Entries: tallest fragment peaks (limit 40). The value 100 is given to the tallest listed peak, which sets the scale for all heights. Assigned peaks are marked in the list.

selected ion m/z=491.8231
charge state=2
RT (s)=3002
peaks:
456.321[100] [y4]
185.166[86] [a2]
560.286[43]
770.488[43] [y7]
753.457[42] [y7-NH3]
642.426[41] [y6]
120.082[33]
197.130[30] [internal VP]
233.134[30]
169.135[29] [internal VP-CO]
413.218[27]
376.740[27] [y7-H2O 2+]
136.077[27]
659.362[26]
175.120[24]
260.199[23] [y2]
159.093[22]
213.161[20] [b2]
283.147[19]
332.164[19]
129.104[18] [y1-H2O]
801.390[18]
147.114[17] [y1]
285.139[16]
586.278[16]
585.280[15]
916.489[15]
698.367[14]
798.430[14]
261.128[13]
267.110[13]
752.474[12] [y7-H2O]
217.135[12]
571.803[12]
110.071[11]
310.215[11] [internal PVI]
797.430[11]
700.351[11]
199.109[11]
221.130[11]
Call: VIQSVPVIK (99%)
PTMs: none
Error: +9.5 ppm
Bond coverage: 5 of 8
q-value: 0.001
Measured neutral mass: 981.632 Da
Probably mixed in: M[+15.9949]IAPEGSLVFHEK, charge 3, m/z 491.92; its peaks: b2 261.128, b3 332.164, y3 413.218, y4 560.286, y5 659.362

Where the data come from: Cleavage enzyme: trypsin. Instrument = Orbitrap Fusion Lumos; fragmentation = HCD.